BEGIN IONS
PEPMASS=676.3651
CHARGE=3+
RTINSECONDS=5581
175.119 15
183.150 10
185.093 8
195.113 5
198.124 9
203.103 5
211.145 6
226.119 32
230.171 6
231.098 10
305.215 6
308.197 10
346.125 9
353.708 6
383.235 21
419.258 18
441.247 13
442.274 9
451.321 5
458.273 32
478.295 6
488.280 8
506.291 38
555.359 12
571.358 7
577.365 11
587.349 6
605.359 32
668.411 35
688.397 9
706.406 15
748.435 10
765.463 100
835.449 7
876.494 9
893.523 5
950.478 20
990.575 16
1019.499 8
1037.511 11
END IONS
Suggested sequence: [+304.2071]-NSVTEDSPQPPLPSVR
Match confidence: 99%
Elemental formula: C81[13C]7H144N22[15N]2O30
Calculated mass: 2026.0656 Da
Precursor error: +3.9 ppm
Matched intensity: 94%
Bonds covered: 13 of 15
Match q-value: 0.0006
Taxon: Rattus norvegicus
Measured neutral mass: 2026.073 Da
Stretches of unproven order: P13-V15
Labelled peaks:
ion	m/z
y1+	175.12
int(PL-CO)	183.15
int(SP)	185.09
int(PP)	195.11
int(PQ-CO)	198.12
int(TE-CO)	203.10
int(PL)	211.15
int(PQ)	226.12
int(TE)	231.10
cleaved tag	305.22
int(PPL)	308.20
int(TED)	346.13
y7++	383.24
b1+	419.26
y4-NH3+	441.25
y4+	458.27
a2+	478.30
b2-H2O+	488.28
b2+	506.29
y5+	571.36
a3+	577.37
b3-H2O+	587.35
b3+	605.36
y6+	668.41
b4-H2O+	688.40
b4+	706.41
y7-NH3+	748.44
y7+	765.46
b5+	835.45
y8-NH3+	876.49
y8+	893.52
b6+	950.48
y9+	990.58
b7-H2O+	1019.50
b7+	1037.51

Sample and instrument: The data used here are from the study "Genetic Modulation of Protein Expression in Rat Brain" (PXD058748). Sample species: Rattus norvegicus. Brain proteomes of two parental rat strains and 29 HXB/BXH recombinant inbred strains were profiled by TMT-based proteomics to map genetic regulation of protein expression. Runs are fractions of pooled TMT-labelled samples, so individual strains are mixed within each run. Proteolysis was carried out with trypsin. Measured on Orbitrap Fusion (HCD).